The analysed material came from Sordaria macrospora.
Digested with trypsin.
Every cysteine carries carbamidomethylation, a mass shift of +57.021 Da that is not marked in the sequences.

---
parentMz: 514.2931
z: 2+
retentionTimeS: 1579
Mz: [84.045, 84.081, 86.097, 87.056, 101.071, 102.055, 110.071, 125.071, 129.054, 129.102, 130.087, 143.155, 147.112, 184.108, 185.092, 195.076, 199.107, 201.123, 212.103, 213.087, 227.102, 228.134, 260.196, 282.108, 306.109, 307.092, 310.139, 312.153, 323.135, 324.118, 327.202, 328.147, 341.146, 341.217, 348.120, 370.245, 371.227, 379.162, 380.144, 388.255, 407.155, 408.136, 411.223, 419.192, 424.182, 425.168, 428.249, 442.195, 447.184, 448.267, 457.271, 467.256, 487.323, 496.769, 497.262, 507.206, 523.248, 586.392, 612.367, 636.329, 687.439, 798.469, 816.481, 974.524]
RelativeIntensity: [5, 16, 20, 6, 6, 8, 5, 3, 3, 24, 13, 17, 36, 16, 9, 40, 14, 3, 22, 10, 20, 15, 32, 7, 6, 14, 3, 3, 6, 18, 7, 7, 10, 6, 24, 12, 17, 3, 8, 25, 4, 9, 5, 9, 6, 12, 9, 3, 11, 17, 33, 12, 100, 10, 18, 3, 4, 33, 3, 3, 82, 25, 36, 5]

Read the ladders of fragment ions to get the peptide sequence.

For the precursor at m/z 514.2931 in charge state 2+, the neutral mass is 1026.572 Da.

The y-ion series, read from the C-terminus, with a start of 19.018 (water plus a proton):
y1 147.112: +128.094 = K
y2 260.196: +113.084 = L/I
y3 388.255: +128.059 = Q
y4 487.323: +99.068 = V
y5 586.392: +99.069 = V
y6 687.439: +101.047 = T
y7 816.481: +129.042 = E
Step from the final y ion to the whole peptide (MH+): 211.10 = a gap consistent with N + P

b ladder from the N-terminus, baseline proton = 1.007:
b2 212.103: +211.096 = a gap consistent with N + P
b3 341.146: +129.043 = E
b4 442.195: +101.049 = T

The steps fix <211.096>ETVVQLK, where a mass stands for residues that they leave open. Any L could be I.

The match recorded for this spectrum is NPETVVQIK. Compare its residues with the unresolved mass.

NP accounts for the 211.096 gap (calc. 211.096).
Whole peptide: calculated 1026.571 Da, measured 1026.572.

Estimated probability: 99%
Ion assignments: 84.045 imm. E-H2O | 84.081 imm. K-NH3 | 86.097 imm. L/I | 87.056 a1 | 101.071 imm. Q | 102.055 imm. E | 129.102 y1-H2O | 130.087 y1-NH3 | 147.112 y1 | 184.108 a2 | 195.076 b2-NH3 | 199.107 PE-CO internal | 201.123 TV internal | 212.103 b2 | 227.102 PE internal | 228.134 VQ internal | 260.196 y2 | 310.139 PET-H2O internal | 323.135 b3-H2O | 324.118 b3-NH3 | 327.202 VVQ internal | 328.147 PET internal | 341.146 b3 | 341.217 VQI internal | 370.245 y3-H2O | 371.227 y3-NH3 | 388.255 y3 | 424.182 b4-H2O | 425.168 b4-NH3 | 428.249 TVVQ internal | 442.195 b4 | 448.267 y8-H2O++ | 457.271 y8++ | 487.323 y4 | 523.248 b5-H2O | 586.392 y5 | 687.439 y6 | 798.469 y7-H2O | 816.481 y7